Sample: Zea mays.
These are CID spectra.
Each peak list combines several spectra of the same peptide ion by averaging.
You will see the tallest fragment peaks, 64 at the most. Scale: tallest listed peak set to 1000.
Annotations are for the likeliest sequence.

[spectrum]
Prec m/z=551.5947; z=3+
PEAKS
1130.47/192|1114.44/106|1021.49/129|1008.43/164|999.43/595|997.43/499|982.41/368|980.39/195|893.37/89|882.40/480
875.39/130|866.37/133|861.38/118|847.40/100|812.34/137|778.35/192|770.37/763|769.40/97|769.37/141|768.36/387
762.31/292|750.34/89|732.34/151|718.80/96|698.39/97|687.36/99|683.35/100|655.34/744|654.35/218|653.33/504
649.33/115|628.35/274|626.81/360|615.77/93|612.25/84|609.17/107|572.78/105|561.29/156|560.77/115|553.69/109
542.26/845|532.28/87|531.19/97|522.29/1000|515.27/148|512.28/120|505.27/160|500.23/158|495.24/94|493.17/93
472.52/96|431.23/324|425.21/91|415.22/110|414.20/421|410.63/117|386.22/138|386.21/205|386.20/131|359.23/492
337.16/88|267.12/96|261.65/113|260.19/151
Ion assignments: 359.23 -> y3 +LAR | 522.29 -> y4 +Y | 261.65 -> y4²⁺ | 653.33 -> y5 +M | 768.36 -> y6 +D | 414.20 -> b3 +RQE | 542.26 -> b4 +Q | 655.34 -> b5 +I | 770.37 -> b6 +D | 505.27 -> y4-NH3 | 750.34 -> y6-H2O | 980.39 -> y8-H2O | 982.41 -> b8-H2O | 1114.44 -> b9-NH3 | 386.21 -> a3 | 654.35 -> y5 13C | 769.37 -> y6 13C
Peptide: RQEQIDN[Deamidated]DMYLAR - confident, 98%
PTMs: deamidation on N7
Elemental formula: C68H109N21O25S
Intensity explained: 47%
Bond coverage: 8 of 12